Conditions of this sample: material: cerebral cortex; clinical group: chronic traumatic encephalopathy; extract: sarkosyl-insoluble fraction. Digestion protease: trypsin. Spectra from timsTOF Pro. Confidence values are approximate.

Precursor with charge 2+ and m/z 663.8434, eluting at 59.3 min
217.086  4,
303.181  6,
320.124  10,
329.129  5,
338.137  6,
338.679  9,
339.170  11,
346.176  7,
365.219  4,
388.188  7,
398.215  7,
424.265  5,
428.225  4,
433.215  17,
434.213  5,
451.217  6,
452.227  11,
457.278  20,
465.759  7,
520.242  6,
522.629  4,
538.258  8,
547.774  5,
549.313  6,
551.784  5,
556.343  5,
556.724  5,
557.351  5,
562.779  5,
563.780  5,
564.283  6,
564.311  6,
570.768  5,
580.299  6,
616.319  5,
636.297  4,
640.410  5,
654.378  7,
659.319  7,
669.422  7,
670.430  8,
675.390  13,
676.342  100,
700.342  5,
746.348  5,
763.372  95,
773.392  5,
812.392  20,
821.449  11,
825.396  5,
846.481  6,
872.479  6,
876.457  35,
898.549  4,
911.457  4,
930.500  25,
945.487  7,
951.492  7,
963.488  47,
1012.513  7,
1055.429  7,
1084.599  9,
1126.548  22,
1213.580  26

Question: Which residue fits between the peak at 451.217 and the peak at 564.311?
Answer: The gap amounts to 113.094; the matching residue is leucine or isoleucine (L/I) at residue mass 113.084.

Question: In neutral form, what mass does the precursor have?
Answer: First m/z − 1.00728, then × 2: 1325.672 Da.

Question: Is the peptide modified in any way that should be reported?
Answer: No, there is none to report.

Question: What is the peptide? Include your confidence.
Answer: ISYSLSPFEQR
Match confidence: firm

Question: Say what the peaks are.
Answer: 303.181 (y2), 320.124 (internal SYS-H2O), 338.137 (internal SYS), 338.679 (y5++), 346.176 (b3-H2O), 433.215 (b4-H2O), 451.217 (b4), 563.780 (y9++), 564.283 (y9++ isotope), 564.311 (b5), 659.319 (y5-NH3), 676.342 (y5), 746.348 (y6-NH3), 763.372 (y6), 876.457 (y7), 945.487 (y8-H2O), 963.488 (y8), 1126.548 (y9), 1213.580 (y10)